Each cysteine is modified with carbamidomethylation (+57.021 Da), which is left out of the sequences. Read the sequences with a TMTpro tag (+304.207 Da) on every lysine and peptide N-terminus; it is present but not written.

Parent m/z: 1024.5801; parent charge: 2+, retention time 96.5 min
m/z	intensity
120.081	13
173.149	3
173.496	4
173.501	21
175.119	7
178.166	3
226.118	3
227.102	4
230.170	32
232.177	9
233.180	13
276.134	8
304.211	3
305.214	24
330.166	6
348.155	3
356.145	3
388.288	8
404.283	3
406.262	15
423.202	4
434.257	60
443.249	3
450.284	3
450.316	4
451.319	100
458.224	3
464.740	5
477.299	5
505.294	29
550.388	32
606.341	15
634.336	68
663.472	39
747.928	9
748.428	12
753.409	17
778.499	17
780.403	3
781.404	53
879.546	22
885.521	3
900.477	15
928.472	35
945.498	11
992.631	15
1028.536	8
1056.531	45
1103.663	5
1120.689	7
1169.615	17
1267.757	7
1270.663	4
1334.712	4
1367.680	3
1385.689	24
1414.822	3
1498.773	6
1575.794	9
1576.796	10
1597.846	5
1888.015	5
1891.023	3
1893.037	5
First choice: EAEFFQLTDLVK [0.99]
PTMs: only the fixed ones; Chemical formula: C83[13C]14H152N16[15N]4O27; Theoretical neutral mass: 2047.1487 Da; Matched intensity: 79%; Cleavages seen: 11 of 11; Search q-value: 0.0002; Taxon: Rattus norvegicus; Measured neutral mass: 2047.146 Da
Peak identities: 120.081 [immonium F] | 276.134 [internal FQ] | 305.214 [whole tag] | 330.166 [internal LTD] | 348.155 [internal AEF] | 406.262 [a1+] | 423.202 [internal FFQ] | 434.257 [b1+] | 443.249 [internal LTDL] | 451.319 [y1+] | 458.224 [internal QLTD] | 477.299 [a2+] | 505.294 [b2+] | 550.388 [y2+] | 606.341 [a3+] | 634.336 [b3+] | 663.472 [y3+] | 753.409 [a4+] | 778.499 [y4+] | 781.404 [b4+] | 879.546 [y5+] | 900.477 [a5+] | 928.472 [b5+] | 992.631 [y6+] | 1028.536 [a6+] | 1056.531 [b6+] | 1103.663 [y7-NH3+] | 1120.689 [y7+] | 1169.615 [b7+] | 1267.757 [y8+] | 1270.663 [b8+] | 1367.680 [b9-H2O+] | 1385.689 [b9+] | 1414.822 [y9+] | 1498.773 [b10+] | 1597.846 [b11+]

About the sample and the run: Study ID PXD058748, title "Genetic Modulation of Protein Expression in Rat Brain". Organism: Rattus norvegicus. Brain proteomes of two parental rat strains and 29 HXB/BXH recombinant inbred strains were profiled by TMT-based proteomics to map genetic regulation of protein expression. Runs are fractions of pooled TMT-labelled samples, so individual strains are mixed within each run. Sample conditions: material: whole brain. The proteins underwent trypsin digestion. Instrument and fragmentation method: Orbitrap Fusion, HCD.